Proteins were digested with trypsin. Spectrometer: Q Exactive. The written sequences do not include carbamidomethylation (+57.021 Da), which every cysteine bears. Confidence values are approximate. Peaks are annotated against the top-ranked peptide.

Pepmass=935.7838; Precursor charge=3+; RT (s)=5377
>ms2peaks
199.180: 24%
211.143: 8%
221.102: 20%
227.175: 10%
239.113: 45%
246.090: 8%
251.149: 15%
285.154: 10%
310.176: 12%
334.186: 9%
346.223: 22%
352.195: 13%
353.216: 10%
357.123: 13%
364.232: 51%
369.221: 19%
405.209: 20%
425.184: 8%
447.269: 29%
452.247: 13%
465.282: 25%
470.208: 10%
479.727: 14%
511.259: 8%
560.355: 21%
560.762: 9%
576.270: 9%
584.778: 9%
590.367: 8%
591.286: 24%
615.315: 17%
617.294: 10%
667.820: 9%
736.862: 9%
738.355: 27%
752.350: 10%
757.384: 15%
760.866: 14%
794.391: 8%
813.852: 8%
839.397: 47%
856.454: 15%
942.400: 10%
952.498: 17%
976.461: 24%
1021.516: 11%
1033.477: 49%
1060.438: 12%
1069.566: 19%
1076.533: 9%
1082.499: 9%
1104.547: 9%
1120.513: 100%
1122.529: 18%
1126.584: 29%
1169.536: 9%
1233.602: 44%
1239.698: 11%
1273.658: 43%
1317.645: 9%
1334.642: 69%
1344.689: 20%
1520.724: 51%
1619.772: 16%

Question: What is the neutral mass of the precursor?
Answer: 2804.330 Da, obtained as 3 × (m/z − 1.00728).

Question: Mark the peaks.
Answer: 199.180 a2, 221.102 internal HT-18, 227.175 b2, 239.113 internal HT, 246.090 internal MN, 251.149 internal LH, 334.186 internal LHT-18, 346.223 b3-18, 352.195 internal LHT, 364.232 b3, 405.209 y3, 447.269 b4-18, 465.282 b4, 479.727 y7-18^2+, 511.259 b9-18^2+, 560.355 b5-18, 560.762 y9^2+, 584.778 b10-18^2+, 591.286 y4, 617.294 y10^2+, 667.820 y11^2+, 738.355 y5, 752.350 y12-17^2+, 760.866 y12^2+, 839.397 y6, 952.498 b8, 976.461 y7, 1021.516 b9-18, 1033.477 y8, 1120.513 y9, 1169.536 b10-17, 1233.602 y10, 1334.642 y11, 1520.724 y12, 1619.772 y13

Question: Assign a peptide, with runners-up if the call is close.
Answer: LLHTLMNESM(+15.99)VWTLSGHTFWTER
Confidence: fairly high
Could also be: LLHTLM(+15.99)NESMVWTLSGHTFWTER (very low)
The doubt is over which residue is modified.